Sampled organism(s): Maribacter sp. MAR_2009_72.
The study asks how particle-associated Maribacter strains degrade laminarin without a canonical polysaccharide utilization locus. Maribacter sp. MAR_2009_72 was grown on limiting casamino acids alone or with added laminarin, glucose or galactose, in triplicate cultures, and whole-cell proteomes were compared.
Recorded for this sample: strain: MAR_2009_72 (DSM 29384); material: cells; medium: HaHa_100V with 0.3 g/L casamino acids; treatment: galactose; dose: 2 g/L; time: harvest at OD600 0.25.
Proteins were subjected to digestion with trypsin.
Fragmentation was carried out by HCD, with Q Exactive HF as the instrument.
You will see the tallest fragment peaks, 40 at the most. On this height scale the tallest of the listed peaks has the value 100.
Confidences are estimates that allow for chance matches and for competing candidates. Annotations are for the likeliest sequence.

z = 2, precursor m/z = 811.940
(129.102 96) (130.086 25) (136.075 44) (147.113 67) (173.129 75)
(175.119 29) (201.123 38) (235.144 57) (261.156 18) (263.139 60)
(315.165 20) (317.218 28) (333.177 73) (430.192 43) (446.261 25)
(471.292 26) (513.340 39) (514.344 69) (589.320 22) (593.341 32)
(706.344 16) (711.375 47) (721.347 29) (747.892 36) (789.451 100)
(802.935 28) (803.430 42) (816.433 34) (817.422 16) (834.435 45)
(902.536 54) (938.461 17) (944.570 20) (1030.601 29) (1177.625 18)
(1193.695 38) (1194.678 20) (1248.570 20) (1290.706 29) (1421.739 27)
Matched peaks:
m/z 147.113: y1
m/z 333.177: y3
m/z 446.261: y4
m/z 789.451: y7
m/z 902.536: y8
m/z 1193.695: y10
m/z 747.892: y13++
m/z 315.165: b3
m/z 430.192: b4
m/z 721.347: b6
m/z 834.435: b7
m/z 1177.625: b10
m/z 589.320: b10++
m/z 1290.706: b11
m/z 129.102: y1-H2O
m/z 130.086: y1-NH3
m/z 816.433: b7-H2O
m/z 802.935: precursor-H2O++
m/z 803.430: precursor-NH3++
m/z 136.075: imm. Y
Potential peptides:
#1 KGEDYKLPVFIGEK | very high, 99%
Intensity explained: 56% | Cleavages seen: 8 of 13 | Observed mass: 1621.865 Da | Residues the ladder does not order: G2-E3, Y5-K6, P8-F10, G12-E13